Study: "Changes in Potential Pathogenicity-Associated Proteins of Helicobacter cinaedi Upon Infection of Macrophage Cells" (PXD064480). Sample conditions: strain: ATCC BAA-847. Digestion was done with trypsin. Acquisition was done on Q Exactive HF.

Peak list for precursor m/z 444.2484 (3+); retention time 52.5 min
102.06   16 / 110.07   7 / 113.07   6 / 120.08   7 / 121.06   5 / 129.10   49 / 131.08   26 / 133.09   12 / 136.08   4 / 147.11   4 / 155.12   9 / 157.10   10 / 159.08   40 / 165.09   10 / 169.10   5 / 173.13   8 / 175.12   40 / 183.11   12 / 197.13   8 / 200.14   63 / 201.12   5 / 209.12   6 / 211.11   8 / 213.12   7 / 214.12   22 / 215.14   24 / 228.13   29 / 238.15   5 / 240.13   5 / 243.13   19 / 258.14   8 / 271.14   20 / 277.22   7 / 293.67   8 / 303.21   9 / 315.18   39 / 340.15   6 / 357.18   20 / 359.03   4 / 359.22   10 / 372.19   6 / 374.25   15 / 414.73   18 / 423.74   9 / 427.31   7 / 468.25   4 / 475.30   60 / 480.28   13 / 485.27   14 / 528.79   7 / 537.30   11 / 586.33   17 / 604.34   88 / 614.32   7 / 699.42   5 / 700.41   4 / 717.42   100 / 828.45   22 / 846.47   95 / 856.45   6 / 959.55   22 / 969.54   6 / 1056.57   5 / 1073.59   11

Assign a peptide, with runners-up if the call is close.
TGVNLEIETAKR
Match confidence: 0.99

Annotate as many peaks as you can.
{"102.06": "imm E", "129.10": "int GV-CO", "131.08": "a2", "157.10": "int GV", "159.08": "b2", "175.12": "y1", "200.14": "int AK", "214.12": "int VN", "215.14": "int LE-CO", "228.13": "int NL", "238.15": "y4 2+", "240.13": "b3-H2O", "243.13": "int LE", "258.14": "b3", "271.14": "int GVN", "293.67": "y5-H2O 2+", "303.21": "y2", "357.18": "int NLE", "359.22": "y6 2+", "372.19": "b4", "374.25": "y3", "414.73": "y7-H2O 2+", "423.74": "y7 2+", "468.25": "b5-NH3", "475.30": "y4", "480.28": "y8 2+", "485.27": "b5", "528.79": "y9-NH3 2+", "537.30": "y9 2+", "586.33": "y5-H2O", "604.34": "y5", "614.32": "b6", "699.42": "y6-H2O", "717.42": "y6", "828.45": "y7-H2O", "846.47": "y7", "959.55": "y8", "1056.57": "y9-NH3", "1073.59": "y9"}

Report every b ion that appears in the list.
b2, b3, b4, b5 and b6.

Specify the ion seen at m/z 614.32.
The annotation at m/z 614.32 is b6, which stands for the first 6 residues (TGVNLE), charge 1+.

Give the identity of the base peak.
The annotation at m/z 717.42 is y6, which stands for the last 6 residues (IETAKR), charge 1+.

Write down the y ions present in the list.
y1, y2, y3, y4, y5, y6, y7, y8 and y9.